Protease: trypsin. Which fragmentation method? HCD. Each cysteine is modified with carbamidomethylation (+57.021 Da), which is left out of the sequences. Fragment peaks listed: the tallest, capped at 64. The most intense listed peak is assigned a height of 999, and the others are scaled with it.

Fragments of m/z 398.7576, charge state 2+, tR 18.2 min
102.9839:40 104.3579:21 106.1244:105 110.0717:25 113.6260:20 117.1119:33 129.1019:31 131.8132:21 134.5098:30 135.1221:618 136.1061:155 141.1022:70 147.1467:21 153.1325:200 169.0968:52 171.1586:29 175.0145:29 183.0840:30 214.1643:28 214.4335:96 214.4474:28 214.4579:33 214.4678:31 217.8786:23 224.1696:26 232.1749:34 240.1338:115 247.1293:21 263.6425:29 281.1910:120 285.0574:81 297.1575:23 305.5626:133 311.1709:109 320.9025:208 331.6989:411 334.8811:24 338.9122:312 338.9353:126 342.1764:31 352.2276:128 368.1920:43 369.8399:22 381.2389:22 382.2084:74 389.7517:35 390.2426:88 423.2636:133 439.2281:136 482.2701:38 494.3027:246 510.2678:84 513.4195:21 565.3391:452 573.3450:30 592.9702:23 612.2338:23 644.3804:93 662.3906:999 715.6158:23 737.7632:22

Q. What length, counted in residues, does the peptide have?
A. Peptide length = 9 residues.

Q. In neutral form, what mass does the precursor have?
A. 795.501 Da, where the mass equals 2 times (m/z − 1.00728).

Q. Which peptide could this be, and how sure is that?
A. K[+6.0201]PAAAAGAK[+6.0201]
Confidence: very strong, 99%

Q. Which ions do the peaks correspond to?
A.
135.1221  y1-18
136.1061  y1-17
141.1022  PA-28 internal
153.1325  y1
169.0968  PA internal
214.1643  b2-18
224.1696  y2
232.1749  b2
240.1338  PAA internal
281.1910  y3
311.1709  PAAA internal
331.6989  y8^2+
352.2276  y4
382.2084  PAAAA internal
389.7517  p-18^2+
390.2426  p-17^2+
423.2636  y5
439.2281  PAAAAG internal
494.3027  y6
565.3391  y7
573.3450  b7
644.3804  b8
662.3906  y8

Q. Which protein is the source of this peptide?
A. Histone H1.4 (H1-4, P43274), residues 160 to 168; the same sequence is also encoded elsewhere (other genes: 1).

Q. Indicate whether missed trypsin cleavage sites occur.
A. None present.